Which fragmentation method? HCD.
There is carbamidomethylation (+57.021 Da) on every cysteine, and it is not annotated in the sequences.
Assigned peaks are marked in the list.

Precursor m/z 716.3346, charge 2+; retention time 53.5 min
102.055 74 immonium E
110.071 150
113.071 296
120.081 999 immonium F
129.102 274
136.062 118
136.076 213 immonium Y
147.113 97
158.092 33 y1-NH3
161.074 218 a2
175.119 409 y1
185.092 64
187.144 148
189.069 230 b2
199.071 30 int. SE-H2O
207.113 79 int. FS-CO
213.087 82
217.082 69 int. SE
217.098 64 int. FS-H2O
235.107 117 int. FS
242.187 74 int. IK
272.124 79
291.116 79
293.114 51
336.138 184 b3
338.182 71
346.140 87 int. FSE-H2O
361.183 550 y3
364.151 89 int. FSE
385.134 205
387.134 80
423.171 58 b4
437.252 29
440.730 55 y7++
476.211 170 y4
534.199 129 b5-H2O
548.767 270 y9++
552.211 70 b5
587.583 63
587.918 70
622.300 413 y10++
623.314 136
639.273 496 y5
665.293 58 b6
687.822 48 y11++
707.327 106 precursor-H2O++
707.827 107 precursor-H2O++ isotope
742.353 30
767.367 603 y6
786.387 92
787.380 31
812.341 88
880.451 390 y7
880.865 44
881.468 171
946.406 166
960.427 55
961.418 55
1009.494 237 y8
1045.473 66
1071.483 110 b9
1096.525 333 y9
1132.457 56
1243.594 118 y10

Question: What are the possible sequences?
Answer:
1) GMFSEIKYDGER - 99%